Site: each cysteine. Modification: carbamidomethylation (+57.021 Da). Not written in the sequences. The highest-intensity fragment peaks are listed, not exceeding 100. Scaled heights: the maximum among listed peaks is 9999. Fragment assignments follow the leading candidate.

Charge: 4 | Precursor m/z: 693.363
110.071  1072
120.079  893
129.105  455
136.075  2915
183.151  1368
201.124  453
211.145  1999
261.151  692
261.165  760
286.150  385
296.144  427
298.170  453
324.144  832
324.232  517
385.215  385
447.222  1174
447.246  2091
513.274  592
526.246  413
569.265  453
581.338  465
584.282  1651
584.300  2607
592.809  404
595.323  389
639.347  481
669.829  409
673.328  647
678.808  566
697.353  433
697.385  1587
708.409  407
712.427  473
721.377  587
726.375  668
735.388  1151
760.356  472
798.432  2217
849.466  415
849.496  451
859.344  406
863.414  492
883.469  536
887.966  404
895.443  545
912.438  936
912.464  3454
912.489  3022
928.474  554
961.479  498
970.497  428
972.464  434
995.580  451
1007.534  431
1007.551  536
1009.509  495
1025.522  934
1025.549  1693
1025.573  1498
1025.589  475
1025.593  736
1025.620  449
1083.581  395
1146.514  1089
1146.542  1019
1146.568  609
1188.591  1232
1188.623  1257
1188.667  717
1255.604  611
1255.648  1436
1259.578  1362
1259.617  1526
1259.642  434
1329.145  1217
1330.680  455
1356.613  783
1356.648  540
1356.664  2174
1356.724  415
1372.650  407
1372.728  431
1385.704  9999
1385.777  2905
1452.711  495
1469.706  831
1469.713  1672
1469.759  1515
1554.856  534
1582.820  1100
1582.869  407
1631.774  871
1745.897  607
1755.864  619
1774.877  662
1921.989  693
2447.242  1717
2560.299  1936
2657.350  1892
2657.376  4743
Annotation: [(912.464, "y8"), (136.075, "imm(Y)"), (584.300, "y5"), (798.432, "y7"), (447.246, "y4"), (211.145, "b2"), (2560.299, "y23"), (2657.350, "y24"), (2447.242, "y22"), (1025.549, "y9"), (1469.713, "b14"), (697.385, "y6"), (1255.648, "b22++"), (183.151, "a2"), (1188.623, "y10"), (1329.145, "y24++"), (1582.820, "b15"), (110.071, "imm(H)"), (120.079, "imm(F)"), (1921.989, "y17"), (261.151, "y3"), (726.375, "b14-H2O++"), (1774.877, "y16"), (1745.897, "b16"), (513.274, "y9++"), (895.443, "y8-NH3"), (324.232, "b3"), (961.479, "y17++"), (712.427, "b7"), (129.105, "y1-H2O"), (849.496, "b8"), (1007.534, "y9-H2O"), (1083.581, "b10")]
Suggested sequence: LPLSSITHFSVDGDIYLNTIHWGGK, 99%
Calculated mass: 2769.4126 Da; Share of listed intensity explained: 40%; Observed mass: 2769.423 Da; Order taken from the database: S4-T7, V11-D14, G23-K25

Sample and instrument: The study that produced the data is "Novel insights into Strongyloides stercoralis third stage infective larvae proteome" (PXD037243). Organism(s): Strongyloides stercoralis. The sample: material: infective third-stage larvae (iL3); time: 3 days agar plate culture; extract: RapiGest SF in TEAB lysate, tryptic digest. Proteolytic enzyme: trypsin. Run on TripleTOF 5600.